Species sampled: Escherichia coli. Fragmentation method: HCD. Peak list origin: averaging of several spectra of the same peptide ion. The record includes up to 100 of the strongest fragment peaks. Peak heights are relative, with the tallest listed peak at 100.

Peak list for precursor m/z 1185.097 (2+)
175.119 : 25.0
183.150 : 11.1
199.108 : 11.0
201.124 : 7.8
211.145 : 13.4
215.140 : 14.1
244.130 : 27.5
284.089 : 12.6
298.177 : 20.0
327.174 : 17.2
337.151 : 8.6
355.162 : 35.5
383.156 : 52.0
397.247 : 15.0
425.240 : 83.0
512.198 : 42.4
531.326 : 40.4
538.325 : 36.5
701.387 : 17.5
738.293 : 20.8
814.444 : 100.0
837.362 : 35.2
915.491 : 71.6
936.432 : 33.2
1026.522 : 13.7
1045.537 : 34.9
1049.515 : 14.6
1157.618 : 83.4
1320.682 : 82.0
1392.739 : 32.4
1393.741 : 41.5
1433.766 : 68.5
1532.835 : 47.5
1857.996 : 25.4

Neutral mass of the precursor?
Neutral mass: 2368.179 Da; formula: (m/z − 1.00728) × 2.

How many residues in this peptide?
Its length is 22 residues.

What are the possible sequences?
E[Glu->pyro-Glu]N[Deamidated]GVEPEVVLYLETPADAATLR, high, 99%

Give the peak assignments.
175.119 [y1]; 199.108 [int(TP)]; 215.140 [int(TL)]; 244.130 [int(AAT)]; 284.089 [b3]; 355.162 [a4]; 383.156 [b4]; 425.240 [int(PEVV)]; 512.198 [b5]; 531.326 [y5]; 538.325 [int(PEVVL)]; 701.387 [int(PEVVLY)]; 738.293 [b7]; 814.444 [y8]; 837.362 [b8]; 915.491 [y9]; 936.432 [b9]; 1026.522 [y10-H2O]; 1049.515 [b10]; 1157.618 [y11]; 1320.682 [y12]; 1433.766 [y13]; 1532.835 [y14]; 1857.996 [y17]

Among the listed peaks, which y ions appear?
y1, y5, y8, y9, y11, y12, y13, y14 and y17.

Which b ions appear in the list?
b3, b4, b5, b7, b8, b9 and b10.

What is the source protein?
Uncharacterized protein YfgD (yfgD, P76569), residues 25 to 46.